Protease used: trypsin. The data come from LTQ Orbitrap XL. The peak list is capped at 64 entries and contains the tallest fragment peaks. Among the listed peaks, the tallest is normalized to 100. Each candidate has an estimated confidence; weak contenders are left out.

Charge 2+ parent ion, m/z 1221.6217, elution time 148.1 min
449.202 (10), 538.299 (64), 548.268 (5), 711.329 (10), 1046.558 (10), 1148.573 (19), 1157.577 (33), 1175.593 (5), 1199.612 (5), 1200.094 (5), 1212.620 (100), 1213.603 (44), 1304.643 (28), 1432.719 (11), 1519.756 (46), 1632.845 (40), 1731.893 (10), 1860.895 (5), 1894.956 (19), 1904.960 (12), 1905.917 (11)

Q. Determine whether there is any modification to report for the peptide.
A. None.

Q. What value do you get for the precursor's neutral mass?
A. 2441.229 Da, from (m/z − 1.00728) × 2.

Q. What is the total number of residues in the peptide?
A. 21 residues.

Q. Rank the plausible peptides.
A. FTAEVYVLSKEEGGRHTPFFK (99%)

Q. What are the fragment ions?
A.
449.20: b4
538.30: y4
548.27: b5
711.33: b6
1046.56: y9
1148.57: b20^2
1157.58: y10-H2O
1175.59: y10
1212.62: p-H2O^2
1304.64: y11
1432.72: y12
1519.76: y13
1632.85: y14
1731.89: y15
1894.96: y16
1904.96: b17